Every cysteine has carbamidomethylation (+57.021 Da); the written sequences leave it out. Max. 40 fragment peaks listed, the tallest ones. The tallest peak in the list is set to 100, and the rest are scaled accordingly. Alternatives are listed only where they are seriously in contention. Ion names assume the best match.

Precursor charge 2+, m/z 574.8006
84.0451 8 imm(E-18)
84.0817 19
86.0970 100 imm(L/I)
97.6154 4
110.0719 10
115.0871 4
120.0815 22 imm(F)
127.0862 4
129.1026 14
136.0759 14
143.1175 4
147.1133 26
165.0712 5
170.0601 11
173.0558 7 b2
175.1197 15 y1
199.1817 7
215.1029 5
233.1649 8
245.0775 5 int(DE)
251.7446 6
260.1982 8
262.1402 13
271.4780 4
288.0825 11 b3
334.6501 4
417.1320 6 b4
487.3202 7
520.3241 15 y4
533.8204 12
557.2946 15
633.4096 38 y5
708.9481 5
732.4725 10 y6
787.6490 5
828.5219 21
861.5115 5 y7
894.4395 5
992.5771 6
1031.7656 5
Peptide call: DGDEVLVVFR (secure)
Modified residues: none | Chemical formula: C51H81N13O17 | Matched intensity: 49% | Backbone bonds with an ion: 6 of 9

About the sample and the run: The origin of the sample is Pseudomonas aeruginosa BWHPSA046. Cleaved with trypsin. The measurements were made on Q Exactive Plus. Processing: isotope clusters collapsed and converted to charge 1; other peaks left as measured.